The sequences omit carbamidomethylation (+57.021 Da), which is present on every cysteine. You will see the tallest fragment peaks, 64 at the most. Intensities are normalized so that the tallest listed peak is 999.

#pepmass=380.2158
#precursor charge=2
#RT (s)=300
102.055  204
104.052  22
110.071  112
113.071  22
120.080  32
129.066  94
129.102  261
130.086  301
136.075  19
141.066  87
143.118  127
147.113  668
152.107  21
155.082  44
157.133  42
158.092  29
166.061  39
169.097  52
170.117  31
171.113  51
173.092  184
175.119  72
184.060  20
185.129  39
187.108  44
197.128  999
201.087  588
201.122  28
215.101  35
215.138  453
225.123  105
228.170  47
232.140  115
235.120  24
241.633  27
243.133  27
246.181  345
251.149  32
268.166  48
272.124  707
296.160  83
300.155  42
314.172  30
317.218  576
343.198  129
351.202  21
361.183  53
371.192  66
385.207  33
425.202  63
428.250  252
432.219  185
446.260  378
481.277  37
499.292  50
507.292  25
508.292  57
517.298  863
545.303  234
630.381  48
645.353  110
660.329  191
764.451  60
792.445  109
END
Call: EIAEAVK
Estimated confidence: 65%
Alternative assignments: ELAEAVK - 35%
The sequence fits with Ile and with Leu.
Identified fragments for the leading candidate:
102.055,a1
129.102,y1-H2O
130.086,y1-NH3
143.118,int AV-CO
147.113,y1
157.133,int IA-CO
171.113,int AV
173.092,int AE-CO
185.129,int IA
201.087,int AE
215.138,a2
225.123,b2-H2O
228.170,y2-H2O
243.133,b2
246.181,y2
272.124,int AEA
296.160,b3-H2O
300.155,int EAV
314.172,b3
317.218,y3
371.192,int AEAV
385.207,int IAEA
425.202,b4-H2O
428.250,y4-H2O
446.260,y4
517.298,y5
630.381,y6

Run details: Proteolysis: trypsin. Spectra were acquired on Orbitrap Fusion Lumos.